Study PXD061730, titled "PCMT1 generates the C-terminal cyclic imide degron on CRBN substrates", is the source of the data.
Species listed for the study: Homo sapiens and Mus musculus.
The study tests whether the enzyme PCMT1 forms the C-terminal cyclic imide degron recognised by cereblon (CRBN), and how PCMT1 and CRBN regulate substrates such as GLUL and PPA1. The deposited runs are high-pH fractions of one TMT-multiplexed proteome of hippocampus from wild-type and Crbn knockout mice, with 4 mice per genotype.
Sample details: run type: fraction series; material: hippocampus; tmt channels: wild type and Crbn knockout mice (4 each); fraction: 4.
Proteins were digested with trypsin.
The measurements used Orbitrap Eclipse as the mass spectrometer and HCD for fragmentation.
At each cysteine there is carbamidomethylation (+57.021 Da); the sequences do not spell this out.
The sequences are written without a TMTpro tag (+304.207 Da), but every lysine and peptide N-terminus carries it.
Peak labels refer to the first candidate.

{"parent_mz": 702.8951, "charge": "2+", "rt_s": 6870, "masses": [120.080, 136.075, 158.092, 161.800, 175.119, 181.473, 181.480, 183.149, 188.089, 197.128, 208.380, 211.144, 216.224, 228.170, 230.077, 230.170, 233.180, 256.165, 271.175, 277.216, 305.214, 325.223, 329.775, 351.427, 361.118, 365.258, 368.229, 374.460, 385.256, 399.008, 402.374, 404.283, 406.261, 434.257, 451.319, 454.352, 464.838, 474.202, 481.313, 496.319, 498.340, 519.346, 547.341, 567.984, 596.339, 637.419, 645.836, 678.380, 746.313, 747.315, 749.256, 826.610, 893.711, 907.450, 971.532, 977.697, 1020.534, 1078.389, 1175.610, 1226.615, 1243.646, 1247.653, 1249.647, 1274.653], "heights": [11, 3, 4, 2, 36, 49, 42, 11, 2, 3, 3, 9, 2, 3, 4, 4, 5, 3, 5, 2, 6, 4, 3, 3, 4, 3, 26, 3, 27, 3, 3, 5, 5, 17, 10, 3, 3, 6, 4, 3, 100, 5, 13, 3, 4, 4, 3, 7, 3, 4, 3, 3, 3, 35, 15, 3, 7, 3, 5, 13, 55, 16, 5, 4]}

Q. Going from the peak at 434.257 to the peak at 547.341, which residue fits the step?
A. Between the peaks lies a gap of 113.084, matching leucine or isoleucine (L/I), for which the residue mass is 113.084.

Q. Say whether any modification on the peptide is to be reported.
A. No reportable modification.

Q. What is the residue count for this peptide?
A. Peptide length = 9 residues.

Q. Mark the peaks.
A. y1-NH3 at 158.092, y1 at 175.119, internal IP-CO at 183.149, internal IP at 211.144, internal ND at 230.077, y2-NH3 at 271.175, intact tag at 305.214, internal MND at 361.118, y3-NH3 at 368.229, y3 at 385.256, a1 at 406.261, b1 at 434.257, internal IMND at 474.202, y4-NH3 at 481.313, y4 at 498.340, a2 at 519.346, b2 at 547.341, y5-NH3 at 596.339, b3 at 678.380, b5 at 907.450, y8 at 971.532, b6 at 1020.534

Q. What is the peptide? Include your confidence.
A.
  EIMNDIPIR (very strong, 98%)

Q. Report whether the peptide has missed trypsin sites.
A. No missed cleavages.